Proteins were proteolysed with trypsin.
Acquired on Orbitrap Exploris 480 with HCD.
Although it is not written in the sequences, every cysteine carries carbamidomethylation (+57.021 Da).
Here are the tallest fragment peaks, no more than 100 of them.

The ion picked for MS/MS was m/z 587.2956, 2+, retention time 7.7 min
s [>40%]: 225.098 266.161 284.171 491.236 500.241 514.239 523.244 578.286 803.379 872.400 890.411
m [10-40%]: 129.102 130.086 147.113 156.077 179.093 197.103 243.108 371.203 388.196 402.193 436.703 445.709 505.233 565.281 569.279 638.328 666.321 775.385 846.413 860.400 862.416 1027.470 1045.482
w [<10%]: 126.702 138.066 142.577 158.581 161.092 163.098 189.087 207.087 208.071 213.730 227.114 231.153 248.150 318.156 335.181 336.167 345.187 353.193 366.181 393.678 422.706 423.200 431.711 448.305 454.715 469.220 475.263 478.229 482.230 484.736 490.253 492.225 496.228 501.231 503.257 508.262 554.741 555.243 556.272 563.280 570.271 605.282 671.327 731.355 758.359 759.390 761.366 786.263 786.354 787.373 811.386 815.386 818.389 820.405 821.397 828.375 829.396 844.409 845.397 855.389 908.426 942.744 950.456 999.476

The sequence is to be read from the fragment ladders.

Precursor m/z = 587.2956, charge = 2+, neutral mass = 1172.577 Da.

y ladder, read from the C-terminal end, beginning with water plus a proton (19.018):
y1 147.113: +128.095 = K
y2 284.171: +137.058 = H
y3 371.203: +87.032 = S
y4 508.262: +137.059 = H
y5 671.327: +163.065 = Y
y7 829.396: +158.069 = possibly A + S, or G + T
MH+ minus the last y ion: 344.19 = a gap, not read here

The b-ion series, read from the N-terminus, with a start of 1.007 (one proton):
b2 189.087: +188.080 = possibly G + M, or S + T
b3 345.187: +156.100 = R
b5 503.257: +158.070 = possibly A + S, or G + T
b6 666.321: +163.064 = Y
b7 803.379: +137.058 = H
b8 890.411: +87.032 = S
b9 1027.470: +137.059 = H
MH+ minus water minus the last b ion: 128.10 = K

Combined: [188.080]R[158.070]YHSHK. These steps give only the mass of each gap.

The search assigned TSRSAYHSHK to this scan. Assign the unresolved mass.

TS accounts for the 188.080 gap (calc. 188.080).
SA accounts for the 158.070 gap (calc. 158.069).
Calculated mass 1172.569 Da; observed 1172.577 Da.

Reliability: high, 90%
Fragment assignments: 578.286 is precursor-18^2, 890.411 is b_8, 803.379 is b_7, 284.171 is y_2, 514.239 is b_9^2, 872.400 is b_8-18, 266.161 is y_2-18, 491.236 is y_4-17, 225.098 is int(HS), 862.416 is a_8, 371.203 is y_3, 666.321 is b_6, 775.385 is a_7, 129.102 is y_1-18, 445.709 is b_8^2, 147.113 is y_1, 402.193 is b_7^2, 505.233 is b_9-18^2, 1027.470 is b_9, 197.103 is int(HS-28), 436.703 is b_8-18^2, 130.086 is y_1-17, 638.328 is a_6, 829.396 is y_7, 353.193 is y_3-18, 207.087 is int(HS-18), 336.167 is y_5^2, 786.354 is b_7-17, 503.257 is b_5, 345.187 is b_3, 999.476 is a_9, 161.092 is a_2, 671.327 is y_5, 508.262 is y_4, 484.736 is y_8-17^2, 189.087 is b_2, 490.253 is y_4-18, 811.386 is y_7-18, 475.263 is a_5, 393.678 is b_7-17^2